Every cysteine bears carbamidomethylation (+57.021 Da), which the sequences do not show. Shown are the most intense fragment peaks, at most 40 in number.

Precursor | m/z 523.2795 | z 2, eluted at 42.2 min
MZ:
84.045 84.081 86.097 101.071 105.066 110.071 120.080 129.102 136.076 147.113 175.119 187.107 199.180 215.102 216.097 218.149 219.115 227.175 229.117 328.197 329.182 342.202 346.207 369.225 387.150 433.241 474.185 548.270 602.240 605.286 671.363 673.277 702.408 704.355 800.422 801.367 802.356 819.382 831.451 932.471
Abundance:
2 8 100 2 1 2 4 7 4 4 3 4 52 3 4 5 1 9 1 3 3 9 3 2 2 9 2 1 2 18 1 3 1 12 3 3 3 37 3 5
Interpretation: IIDVGDSQAK, 99%
PTMs: none; Molecular formula: C44H76N12O17; Monoisotopic mass: 1044.5451 Da; Intensity explained: 90%; Organism: Mytilus edulis; Measured neutral mass: 1044.544 Da
Assigned peaks:
m/z 84.045: imm(Q-NH3)
m/z 84.081: imm(K-NH3)
m/z 86.097: imm(L/I)
m/z 101.071: imm(Q)
m/z 129.102: y1-H2O
m/z 147.113: y1
m/z 187.107: int(DV-CO)
m/z 199.180: a2
m/z 215.102: int(DV)
m/z 216.097: int(SQ)
m/z 218.149: y2
m/z 227.175: b2
m/z 229.117: int(ID)
m/z 328.197: y3-H2O
m/z 329.182: y3-NH3
m/z 342.202: b3
m/z 346.207: y3
m/z 387.150: int(DVGD)
m/z 433.241: y4
m/z 548.270: y5
m/z 605.286: y6
m/z 704.355: y7
m/z 801.367: y8-H2O
m/z 802.356: y8-NH3
m/z 819.382: y8
m/z 932.471: y9

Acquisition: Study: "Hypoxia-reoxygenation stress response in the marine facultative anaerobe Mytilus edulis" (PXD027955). Species sampled: Mytilus edulis. The proteins were cleaved with trypsin. These spectra were measured on Q Exactive.